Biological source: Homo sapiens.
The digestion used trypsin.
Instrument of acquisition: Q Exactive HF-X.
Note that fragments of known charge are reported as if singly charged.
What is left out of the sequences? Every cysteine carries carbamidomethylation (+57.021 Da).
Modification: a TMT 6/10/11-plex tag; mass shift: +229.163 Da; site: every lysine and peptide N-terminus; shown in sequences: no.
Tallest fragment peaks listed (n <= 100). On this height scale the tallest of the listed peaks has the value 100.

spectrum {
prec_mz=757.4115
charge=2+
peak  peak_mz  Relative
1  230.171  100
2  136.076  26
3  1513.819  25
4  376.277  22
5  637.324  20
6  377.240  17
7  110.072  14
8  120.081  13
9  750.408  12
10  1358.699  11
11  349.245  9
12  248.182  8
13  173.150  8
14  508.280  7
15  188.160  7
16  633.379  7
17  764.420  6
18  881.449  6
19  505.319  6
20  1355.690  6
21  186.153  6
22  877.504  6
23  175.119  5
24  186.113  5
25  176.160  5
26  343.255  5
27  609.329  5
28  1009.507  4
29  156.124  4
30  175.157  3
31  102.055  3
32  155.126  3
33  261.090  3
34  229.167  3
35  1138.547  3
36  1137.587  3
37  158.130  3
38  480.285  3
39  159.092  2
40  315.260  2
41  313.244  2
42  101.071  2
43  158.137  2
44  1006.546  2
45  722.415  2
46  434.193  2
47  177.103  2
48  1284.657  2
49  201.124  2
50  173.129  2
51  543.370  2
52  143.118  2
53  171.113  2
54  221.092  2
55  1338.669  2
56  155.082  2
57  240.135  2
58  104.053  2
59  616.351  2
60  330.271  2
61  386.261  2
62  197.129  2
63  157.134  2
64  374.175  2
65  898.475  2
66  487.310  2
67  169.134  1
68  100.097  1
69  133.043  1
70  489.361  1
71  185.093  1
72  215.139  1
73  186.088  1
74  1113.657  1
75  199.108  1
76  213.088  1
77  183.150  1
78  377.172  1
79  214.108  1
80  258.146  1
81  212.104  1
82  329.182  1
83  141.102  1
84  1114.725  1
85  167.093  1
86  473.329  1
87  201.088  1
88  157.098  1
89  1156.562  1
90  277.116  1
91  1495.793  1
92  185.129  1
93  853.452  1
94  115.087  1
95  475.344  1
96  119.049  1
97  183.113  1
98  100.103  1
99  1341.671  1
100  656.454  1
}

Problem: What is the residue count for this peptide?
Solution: 8 residues.

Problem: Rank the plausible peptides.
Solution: {"FMELMQEK": 0.99}

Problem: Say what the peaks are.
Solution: [(101.071, "Imm-Q"), (102.055, "Imm-E"), (104.053, "Imm-M"), (120.081, "Imm-F"), (230.171, "tag ion"), (349.245, "a1"), (374.175, "internal MEL"), (376.277, "y1"), (377.240, "b1"), (480.285, "a2"), (487.310, "y2-H2O"), (505.319, "y2"), (508.280, "b2"), (609.329, "a3"), (616.351, "y3-NH3"), (633.379, "y3"), (637.324, "b3"), (722.415, "a4"), (750.408, "b4"), (764.420, "y4"), (853.452, "a5"), (877.504, "y5"), (881.449, "b5"), (1006.546, "y6"), (1009.507, "b6"), (1137.587, "y7"), (1138.547, "b7"), (1513.819, "precursor")]

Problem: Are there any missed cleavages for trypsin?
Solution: It has none.